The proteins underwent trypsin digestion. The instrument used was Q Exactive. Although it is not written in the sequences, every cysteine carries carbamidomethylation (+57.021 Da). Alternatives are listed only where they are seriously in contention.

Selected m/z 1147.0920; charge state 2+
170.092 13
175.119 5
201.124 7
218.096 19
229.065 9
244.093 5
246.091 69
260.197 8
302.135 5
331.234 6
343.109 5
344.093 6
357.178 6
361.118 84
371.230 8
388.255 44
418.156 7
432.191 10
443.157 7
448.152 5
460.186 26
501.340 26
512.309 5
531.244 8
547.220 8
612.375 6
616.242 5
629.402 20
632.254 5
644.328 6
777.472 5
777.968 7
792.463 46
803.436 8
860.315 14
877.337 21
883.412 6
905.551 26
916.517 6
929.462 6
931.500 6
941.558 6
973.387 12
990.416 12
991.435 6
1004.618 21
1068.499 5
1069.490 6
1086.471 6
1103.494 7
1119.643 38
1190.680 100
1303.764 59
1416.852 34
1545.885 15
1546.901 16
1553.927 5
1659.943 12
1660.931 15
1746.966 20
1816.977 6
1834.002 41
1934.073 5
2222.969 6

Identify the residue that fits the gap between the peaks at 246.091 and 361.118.
The gap comes to 115.027. The residue that fits is aspartate (D), residue mass 115.027.

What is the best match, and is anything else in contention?
1. NMDVSSNELIADVIYQIGALK (confidence 0.99)

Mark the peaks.
1190.68 is y(11) | 361.12 is b(3) | 246.09 is b(2) | 1303.76 is y(12) | 792.46 is y(7) | 388.26 is y(4) | 1834.00 is y(17) | 1119.64 is y(10) | 1416.85 is y(13) | 501.34 is y(5) | 905.55 is y(8) | 460.19 is b(4) | 1004.62 is y(9) | 877.34 is b(8) | 1746.97 is y(16) | 629.40 is y(6) | 218.10 is a(2) | 1546.90 is y(14) iso1 | 1545.89 is y(14) | 1660.93 is y(15) iso1 | 860.32 is b(8)-NH3 | 1659.94 is y(15) | 973.39 is b(9)-NH3 | 990.42 is b(9) | 432.19 is a(4) | 229.07 is b(2)-NH3 | 547.22 is b(5) | 260.20 is y(2) | 371.23 is y(4)-NH3 | 1103.49 is b(10) | 418.16 is internal SSNE | 443.16 is b(4)-NH3 | 1816.98 is y(17)-NH3 | 1086.47 is b(10)-NH3 | 331.23 is y(3) | 344.09 is b(3)-NH3 | 612.38 is y(6)-NH3 | 991.44 is b(9) iso1 | 357.18 is internal NEL | 244.09 is internal NE | 302.14 is internal DVS | 616.24 is b(6)-H2O | 343.11 is b(3)-H2O

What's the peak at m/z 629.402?
The m/z 629.402 peak is y(6), meaning the last 6 residues (QIGALK), charge 1+.

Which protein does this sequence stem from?
5-oxoprolinase subunit A (pxpA, Q7MZI3), residues 76 to 96.